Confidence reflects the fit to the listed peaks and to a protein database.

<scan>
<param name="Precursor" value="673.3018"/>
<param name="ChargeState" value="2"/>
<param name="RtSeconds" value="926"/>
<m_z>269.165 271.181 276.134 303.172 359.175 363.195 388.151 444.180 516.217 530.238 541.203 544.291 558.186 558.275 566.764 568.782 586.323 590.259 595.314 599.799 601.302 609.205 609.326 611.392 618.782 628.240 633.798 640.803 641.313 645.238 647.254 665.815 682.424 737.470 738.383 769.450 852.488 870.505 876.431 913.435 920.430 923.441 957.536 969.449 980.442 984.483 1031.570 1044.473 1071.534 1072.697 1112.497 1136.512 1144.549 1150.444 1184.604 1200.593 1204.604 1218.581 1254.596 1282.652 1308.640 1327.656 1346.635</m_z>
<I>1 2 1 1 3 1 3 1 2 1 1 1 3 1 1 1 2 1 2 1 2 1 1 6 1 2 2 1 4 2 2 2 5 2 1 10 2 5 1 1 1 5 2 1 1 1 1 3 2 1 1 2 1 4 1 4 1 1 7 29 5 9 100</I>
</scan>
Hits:
#1 M(ox)KM(ox)GQEFVESK	90%
Modified residues: oxidation on M1 and oxidation on M3
Calculated mass: 1344.6054 Da
Precursor error: -12.1 ppm
Bonds covered: 5 of 10
Protein match: Actin-binding protein WASF2 (WASF2, Q9Y6W5)
Residues: 206-216
Organism: Homo sapiens
Neutral mass: 1344.589 Da
Order taken from the database: G4-E6, F7-E9, S10-K11
Matched peaks:
mz,ion
609.326,y5
923.441,y8 +GQE
599.799,y10++ +KM(ox)
276.134,b2 +M(ox)K
1112.497,b9
359.175,b3-CH4SO
641.313,p-CH4SO++

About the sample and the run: Sample source (organism): Homo sapiens. Conditions of this sample: material: esophageal biopsy. Digestion of the proteins employed trypsin. Note that the instrument was timsTOF Pro 2.